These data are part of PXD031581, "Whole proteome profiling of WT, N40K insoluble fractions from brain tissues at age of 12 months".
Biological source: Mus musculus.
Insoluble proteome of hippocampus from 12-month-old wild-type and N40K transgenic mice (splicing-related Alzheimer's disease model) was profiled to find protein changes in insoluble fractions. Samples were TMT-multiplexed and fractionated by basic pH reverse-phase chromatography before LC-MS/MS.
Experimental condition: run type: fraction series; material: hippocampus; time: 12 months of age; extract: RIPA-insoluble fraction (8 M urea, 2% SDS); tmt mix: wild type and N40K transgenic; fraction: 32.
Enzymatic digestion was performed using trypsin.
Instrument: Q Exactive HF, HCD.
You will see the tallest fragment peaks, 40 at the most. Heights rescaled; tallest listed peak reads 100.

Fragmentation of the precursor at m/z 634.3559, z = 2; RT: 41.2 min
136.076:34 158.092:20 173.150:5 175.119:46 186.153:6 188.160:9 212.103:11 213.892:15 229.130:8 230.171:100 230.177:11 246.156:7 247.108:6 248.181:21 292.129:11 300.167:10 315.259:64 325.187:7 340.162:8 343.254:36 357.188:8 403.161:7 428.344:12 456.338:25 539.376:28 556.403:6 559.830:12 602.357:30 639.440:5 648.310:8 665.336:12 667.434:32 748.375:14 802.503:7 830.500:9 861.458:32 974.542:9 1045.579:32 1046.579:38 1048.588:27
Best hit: (tmt)-ILM(ox)QYQAR [high, 99%]
Mods: a TMT 6/10/11-plex tag on the N-terminus and oxidation on M3; Elemental formula: C53[13C]4H95N14[15N]O15S; Error: +1.2 ppm; Backbone bonds with an ion: 5 of 7; Protein: Ras/Rap GTPase-activating protein SynGAP (Syngap1, F6SEU4); Position in protein: 1230-1237; Taxon: Mus musculus; Residues the ladder does not order: Q4-Q6
Ions assigned:
m/z 136.076: Imm-Y
m/z 158.092: y1-NH3+
m/z 175.119: y1+
m/z 229.130: y2-NH3+
m/z 230.171: whole tag
m/z 246.156: y2+
m/z 315.259: a1+
m/z 343.254: b1+
m/z 357.188: y3-NH3+
m/z 428.344: a2+
m/z 456.338: b2+
m/z 539.376: b3-CH4SO+
m/z 602.357: p-CH4SO++
m/z 648.310: y5-NH3+
m/z 665.336: y5+
m/z 667.434: b4-CH4SO+
m/z 748.375: y6-CH4SO+
m/z 830.500: b5-CH4SO+
m/z 861.458: y7-CH4SO+